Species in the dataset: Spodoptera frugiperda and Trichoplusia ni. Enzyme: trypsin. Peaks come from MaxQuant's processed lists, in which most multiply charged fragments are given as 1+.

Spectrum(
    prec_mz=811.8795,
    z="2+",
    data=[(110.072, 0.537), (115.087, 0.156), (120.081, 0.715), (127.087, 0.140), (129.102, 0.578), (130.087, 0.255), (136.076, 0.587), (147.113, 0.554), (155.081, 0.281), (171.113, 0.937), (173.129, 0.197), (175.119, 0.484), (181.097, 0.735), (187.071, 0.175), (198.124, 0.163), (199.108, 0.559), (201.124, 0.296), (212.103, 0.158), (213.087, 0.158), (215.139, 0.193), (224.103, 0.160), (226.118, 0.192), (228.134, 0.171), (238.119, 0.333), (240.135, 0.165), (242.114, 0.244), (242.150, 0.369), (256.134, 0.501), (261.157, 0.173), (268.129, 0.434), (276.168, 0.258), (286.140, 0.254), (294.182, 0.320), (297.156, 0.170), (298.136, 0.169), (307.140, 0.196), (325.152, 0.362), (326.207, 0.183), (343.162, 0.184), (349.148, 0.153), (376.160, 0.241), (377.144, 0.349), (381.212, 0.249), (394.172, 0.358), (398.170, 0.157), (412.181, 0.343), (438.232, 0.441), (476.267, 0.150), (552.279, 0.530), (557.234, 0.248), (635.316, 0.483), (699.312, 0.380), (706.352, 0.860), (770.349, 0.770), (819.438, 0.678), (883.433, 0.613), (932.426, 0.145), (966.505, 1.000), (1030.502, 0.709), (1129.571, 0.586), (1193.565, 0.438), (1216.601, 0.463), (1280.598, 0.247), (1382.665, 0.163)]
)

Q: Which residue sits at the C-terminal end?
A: Lysine, written K.

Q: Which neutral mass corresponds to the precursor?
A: (m/z − 1.00728) × 2 = 1621.744 Da.

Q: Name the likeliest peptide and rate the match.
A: SGPTSYFLAM[Oxidation]NGSFK, secure, 99%

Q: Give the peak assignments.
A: 120.081 imm. F; 129.102 y1-H2O; 130.087 y1-NH3; 136.076 imm. Y; 147.113 y1; 224.103 b3-H2O; 242.114 b3; 268.129 int PTS-H2O; 276.168 y2-H2O; 286.140 int PTS; 294.182 y2; 325.152 b4-H2O; 343.162 b4; 381.212 y3; 398.170 int SYF; 412.181 b5-H2O; 438.232 y4; 552.279 y5; 635.316 y6-CH4SO; 699.312 y6; 706.352 y7-CH4SO; 770.349 y7; 819.438 y8-CH4SO; 883.433 y8; 966.505 y9-CH4SO; 1030.502 y9; 1129.571 y10-CH4SO; 1193.565 y10; 1216.601 y11-CH4SO; 1280.598 y11

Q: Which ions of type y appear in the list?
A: y1, y2, y3, y4, y5, y6, y7, y8, y9, y10 and y11.

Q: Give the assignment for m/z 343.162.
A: m/z 343.162 is identified as b4, representing the first 4 residues (SGPT), charge 1+.

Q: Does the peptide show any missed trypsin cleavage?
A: No, none.